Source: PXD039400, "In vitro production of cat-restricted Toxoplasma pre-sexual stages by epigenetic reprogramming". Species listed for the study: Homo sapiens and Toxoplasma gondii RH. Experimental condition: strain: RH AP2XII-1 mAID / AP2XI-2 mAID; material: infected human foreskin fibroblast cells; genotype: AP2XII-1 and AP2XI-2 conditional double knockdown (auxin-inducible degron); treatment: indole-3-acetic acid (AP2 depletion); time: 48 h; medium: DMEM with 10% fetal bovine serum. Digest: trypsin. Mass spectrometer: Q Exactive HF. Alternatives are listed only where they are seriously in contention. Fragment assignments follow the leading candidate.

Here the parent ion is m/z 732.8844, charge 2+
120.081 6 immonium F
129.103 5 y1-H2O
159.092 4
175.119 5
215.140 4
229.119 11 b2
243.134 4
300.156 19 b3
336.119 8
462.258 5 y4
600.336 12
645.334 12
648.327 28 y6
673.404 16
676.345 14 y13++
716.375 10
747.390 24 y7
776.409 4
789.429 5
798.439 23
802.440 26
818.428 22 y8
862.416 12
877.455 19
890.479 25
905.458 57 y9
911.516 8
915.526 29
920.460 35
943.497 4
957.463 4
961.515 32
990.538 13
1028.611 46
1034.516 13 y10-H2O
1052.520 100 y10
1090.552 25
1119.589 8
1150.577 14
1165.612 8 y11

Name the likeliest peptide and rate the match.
{"LDALFSAVGEDLSK": "99%"}
Likely co-fragmented peptide: DYGVLLEGSGLALR, charge 2, m/z 731.90; its peaks: 175.119 (y1), 336.119 (b3), 673.404 (y7), 802.440 (y8), 915.526 (y9), 1028.611 (y10)